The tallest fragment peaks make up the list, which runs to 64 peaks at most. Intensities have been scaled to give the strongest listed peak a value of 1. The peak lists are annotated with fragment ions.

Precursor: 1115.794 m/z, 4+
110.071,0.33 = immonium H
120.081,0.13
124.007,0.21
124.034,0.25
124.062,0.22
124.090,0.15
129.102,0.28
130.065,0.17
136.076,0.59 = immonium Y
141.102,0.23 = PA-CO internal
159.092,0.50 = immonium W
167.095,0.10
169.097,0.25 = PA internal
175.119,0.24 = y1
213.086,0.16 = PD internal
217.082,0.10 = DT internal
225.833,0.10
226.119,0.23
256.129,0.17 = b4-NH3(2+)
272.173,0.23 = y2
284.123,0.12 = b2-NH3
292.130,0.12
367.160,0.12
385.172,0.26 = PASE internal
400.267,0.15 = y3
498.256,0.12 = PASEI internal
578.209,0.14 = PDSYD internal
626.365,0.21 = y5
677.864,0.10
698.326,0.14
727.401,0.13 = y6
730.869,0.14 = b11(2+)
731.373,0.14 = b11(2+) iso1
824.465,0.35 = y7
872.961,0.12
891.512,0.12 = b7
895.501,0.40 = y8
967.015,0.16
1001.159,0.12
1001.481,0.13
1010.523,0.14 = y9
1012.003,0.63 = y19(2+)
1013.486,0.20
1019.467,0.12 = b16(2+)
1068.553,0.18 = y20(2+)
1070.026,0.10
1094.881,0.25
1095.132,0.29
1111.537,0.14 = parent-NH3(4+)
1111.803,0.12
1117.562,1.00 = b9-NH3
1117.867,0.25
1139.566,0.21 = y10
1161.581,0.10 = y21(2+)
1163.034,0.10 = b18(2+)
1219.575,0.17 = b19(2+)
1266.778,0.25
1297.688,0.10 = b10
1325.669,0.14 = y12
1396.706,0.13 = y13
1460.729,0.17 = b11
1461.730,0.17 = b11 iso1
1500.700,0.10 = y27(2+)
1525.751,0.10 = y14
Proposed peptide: DK(cam)QVLLHWGYYPDSYDTWIPASEIEASVEDAPTPEKPR
ID confidence: less likely
Alternatives: DKQVLLH(cam)WGYYPDSYDTWIPASEIEASVEDAPTPEKPR, less likely

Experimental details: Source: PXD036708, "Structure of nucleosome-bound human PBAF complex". Sample: Homo sapiens. Experimental condition: strain: Expi293F; material: purified recombinant PBAF complex bound to acetylated nucleosome; treatment: DSS cross-linking with ADP-BeF3. Digest: trypsin. Data were collected with HCD fragmentation on Q Exactive.